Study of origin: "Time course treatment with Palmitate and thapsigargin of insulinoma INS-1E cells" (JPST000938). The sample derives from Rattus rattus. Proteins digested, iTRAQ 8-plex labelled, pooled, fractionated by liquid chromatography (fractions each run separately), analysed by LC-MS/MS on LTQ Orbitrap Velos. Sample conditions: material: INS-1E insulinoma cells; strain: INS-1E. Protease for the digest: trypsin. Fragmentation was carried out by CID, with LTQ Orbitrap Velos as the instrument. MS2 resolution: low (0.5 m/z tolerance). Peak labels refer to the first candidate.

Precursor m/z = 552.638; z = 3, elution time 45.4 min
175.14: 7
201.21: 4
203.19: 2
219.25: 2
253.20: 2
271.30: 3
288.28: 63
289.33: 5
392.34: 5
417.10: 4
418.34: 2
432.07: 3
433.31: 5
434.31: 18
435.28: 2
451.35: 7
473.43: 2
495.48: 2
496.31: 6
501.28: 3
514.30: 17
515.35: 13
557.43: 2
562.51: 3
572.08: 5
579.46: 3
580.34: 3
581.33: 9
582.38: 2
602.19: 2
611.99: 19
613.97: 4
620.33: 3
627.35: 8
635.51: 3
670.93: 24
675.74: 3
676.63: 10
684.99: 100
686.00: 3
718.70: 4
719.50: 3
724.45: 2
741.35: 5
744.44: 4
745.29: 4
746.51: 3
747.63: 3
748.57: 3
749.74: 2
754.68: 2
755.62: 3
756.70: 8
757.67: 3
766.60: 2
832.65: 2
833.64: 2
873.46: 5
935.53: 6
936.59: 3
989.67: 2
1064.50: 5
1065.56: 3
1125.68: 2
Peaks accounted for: y1 = 175.14 | y2 = 288.28 | y4 = 514.30 | y5 = 627.35 | y6++ = 392.34 | y9++ = 611.99 | b1 = 434.31 | b2 = 581.33 | b3 = 744.44 | b4 = 873.46 | b7++ = 620.33 | b8++ = 684.99 | y4-H2O = 496.31 | b8-NH3++ = 676.63 | b1 13C = 435.28 | b2 13C = 582.38
Best candidate: [iTRAQ8plex]-EFYERLPELR
Confidence in the match: 0.99
Alternatives: none close
Modified residues: an iTRAQ 8-plex tag on the N-terminus
Chemical formula: C69[13C]7H118N19[15N]O21
Explained intensity: 59%
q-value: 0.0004
Protein: Glycogen phosphorylase, brain form (Pygb, P53534)
Protein positions: 731-740
Residues the ladder does not order: none